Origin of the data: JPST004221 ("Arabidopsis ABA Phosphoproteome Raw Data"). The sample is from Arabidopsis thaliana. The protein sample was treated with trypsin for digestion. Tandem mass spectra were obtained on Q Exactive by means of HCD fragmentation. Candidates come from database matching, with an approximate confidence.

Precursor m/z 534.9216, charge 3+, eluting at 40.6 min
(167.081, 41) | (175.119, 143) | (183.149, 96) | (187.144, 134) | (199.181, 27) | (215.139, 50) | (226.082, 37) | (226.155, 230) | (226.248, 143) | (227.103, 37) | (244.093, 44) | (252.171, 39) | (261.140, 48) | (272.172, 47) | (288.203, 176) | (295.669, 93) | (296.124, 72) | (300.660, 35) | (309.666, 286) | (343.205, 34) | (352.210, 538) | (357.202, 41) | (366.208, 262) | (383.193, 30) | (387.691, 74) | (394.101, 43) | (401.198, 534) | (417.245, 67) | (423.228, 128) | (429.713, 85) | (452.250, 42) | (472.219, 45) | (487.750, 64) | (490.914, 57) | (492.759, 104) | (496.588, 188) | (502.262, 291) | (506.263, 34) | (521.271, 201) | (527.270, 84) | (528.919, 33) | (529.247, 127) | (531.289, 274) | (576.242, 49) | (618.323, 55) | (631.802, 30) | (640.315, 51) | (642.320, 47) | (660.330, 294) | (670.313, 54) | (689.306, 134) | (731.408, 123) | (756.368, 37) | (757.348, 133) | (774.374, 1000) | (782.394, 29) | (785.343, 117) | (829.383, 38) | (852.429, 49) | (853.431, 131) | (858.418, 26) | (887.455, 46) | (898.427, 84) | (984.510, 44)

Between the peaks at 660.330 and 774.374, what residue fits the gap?
The gap comes to 114.044. The residue that fits is asparagine (N), residue mass 114.043.

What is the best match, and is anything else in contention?
PKPES[Phospho]PINENEIR - very high

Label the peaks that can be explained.
774.374 [y6], 660.330 [y5], 502.262 [precursor-H3PO4+++], 309.666 [b6-H3PO4++], 531.289 [y4], 366.208 [b7-H3PO4++], 226.155 [b2], 521.271 [b5-H3PO4], 288.203 [y2], 175.119 [y1], 689.306 [y11++], 757.348 [y6-NH3], 423.228 [b8-H3PO4++], 529.247 [precursor-NH3+++], 731.408 [b7-H3PO4], 492.759 [y8++], 527.270 [y9-H3PO4++], 387.691 [y6++], 417.245 [y3], 487.750 [b9-H3PO4++], 618.323 [b6-H3PO4], 640.315 [y11-H3PO4++], 261.140 [b5-H3PO4++], 642.320 [y5-H2O], 887.455 [y7], 472.219 [b8++], 244.093 [internal NE], 984.510 [y8], 394.101 [internal PES[Phospho]], 452.250 [b4], 829.383 [b7], 756.368 [y6-H2O], 226.082 [internal NE-H2O], 227.103 [internal PE], 528.919 [precursor-H2O+++]

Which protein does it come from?
F17A9.19 protein (F17A9.19, Q9M8Z6), residues 10 to 22; it is shared, with other genes numbering 5.

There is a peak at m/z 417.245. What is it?
That peak, m/z 417.245, is y3: the last 3 residues (EIR), charge 1+.

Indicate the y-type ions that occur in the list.
y1, y2, y3, y4, y5, y6, y7, y8 and y11.

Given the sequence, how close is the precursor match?
That is an error of -1.3 ppm, since the calculated m/z is 534.9223.